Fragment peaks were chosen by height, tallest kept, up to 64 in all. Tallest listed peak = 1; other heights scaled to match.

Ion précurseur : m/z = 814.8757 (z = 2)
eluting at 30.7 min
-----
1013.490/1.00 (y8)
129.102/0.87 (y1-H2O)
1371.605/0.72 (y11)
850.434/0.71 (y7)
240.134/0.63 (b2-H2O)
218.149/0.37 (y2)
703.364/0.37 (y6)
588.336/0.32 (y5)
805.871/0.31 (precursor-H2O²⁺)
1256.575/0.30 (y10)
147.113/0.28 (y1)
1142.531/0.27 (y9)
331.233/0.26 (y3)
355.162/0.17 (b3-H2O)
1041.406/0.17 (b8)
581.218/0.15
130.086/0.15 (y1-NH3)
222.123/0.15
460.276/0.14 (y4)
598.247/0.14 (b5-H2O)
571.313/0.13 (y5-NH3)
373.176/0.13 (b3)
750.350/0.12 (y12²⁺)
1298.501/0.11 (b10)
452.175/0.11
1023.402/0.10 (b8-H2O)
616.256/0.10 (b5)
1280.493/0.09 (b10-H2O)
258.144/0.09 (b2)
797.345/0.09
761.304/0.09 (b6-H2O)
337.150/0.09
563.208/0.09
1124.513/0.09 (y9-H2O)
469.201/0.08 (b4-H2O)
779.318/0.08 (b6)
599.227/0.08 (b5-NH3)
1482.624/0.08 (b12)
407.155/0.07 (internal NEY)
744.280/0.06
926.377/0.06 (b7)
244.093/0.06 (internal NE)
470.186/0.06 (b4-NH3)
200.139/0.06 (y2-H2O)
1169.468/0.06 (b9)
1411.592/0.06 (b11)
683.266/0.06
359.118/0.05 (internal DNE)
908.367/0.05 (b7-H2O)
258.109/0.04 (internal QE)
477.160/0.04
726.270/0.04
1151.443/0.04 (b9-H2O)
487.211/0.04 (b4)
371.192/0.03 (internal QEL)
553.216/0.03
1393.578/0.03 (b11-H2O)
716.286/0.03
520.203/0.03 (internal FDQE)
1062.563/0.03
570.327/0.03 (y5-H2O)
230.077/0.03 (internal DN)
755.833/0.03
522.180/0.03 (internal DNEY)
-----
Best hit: EKDNEYFDQELAK
Match confidence: 0.99
Lower-ranked matches: none close
Modifications: none
Formula: C71H105N17O27
Theoretical neutral mass: 1627.7366 Da
Error: +0.2 ppm
Explained intensity: 90%
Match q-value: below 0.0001
Protein match: Aminomethyltransferase (SMACR_04291, A0A8S9A1M3)
Residues whose order the peaks leave open: none

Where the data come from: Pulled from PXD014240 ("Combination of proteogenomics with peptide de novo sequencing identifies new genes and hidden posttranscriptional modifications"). This sample is of Sordaria macrospora origin. Sample details: strain: R19027 (wild type); genotype: wild type; genome: PRJNA391581; material: mycelium; time: 7 days; medium: BMM liquid medium; method: trypsin digestion, pH 8. Enzyme used for proteolysis: trypsin.